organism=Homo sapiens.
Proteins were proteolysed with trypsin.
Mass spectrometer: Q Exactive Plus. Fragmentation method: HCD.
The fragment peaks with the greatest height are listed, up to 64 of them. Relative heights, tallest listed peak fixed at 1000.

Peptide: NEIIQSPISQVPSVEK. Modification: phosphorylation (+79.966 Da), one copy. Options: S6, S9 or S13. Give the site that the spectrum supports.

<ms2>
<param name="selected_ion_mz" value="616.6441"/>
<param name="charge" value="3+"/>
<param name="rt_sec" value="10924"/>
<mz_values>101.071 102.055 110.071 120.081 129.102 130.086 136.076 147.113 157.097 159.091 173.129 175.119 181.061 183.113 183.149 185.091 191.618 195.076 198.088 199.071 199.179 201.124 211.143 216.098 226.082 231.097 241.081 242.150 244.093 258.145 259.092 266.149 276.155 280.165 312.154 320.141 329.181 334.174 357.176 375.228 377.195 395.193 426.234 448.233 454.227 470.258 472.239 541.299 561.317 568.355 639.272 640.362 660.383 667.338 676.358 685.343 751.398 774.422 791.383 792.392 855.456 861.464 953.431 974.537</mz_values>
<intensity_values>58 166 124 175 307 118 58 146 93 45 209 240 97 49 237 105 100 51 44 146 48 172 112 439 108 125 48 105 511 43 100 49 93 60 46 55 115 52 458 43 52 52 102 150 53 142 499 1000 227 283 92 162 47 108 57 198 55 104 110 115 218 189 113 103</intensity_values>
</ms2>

For y5^2 at 320.141 and y5 at 639.272, S13 gives a match and placement on S9 gives none. Placement on S13 fits y5 at 639.272, b6 at 685.343 and y8 at 953.431; placement on S6 does not. The modified site is S13, giving NEIIQSPISQVPS(+79.97)VEK.

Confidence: 99%
Fragment annotation:
mz,ion
101.071,imm Q
102.055,imm E
129.102,y1-H2O
130.086,y1-NH3
147.113,y1
157.097,int(SP-CO)
173.129,int(IS-CO)
183.113,int(IS-H2O)
183.149,int(PI-CO)
185.091,int(SP)
201.124,int(IS)
211.143,int(PI)
216.098,a2
226.082,b2-H2O
242.150,int(IQ)
244.093,b2
258.145,y2-H2O
276.155,y2
320.141,y5^2
329.181,a3
357.176,b3
426.234,int(IQSP)
470.258,b4
541.299,y5-H3PO4
639.272,y5
640.362,y6-H3PO4
667.338,b6-H2O
685.343,b6
855.456,y8-H3PO4
953.431,y8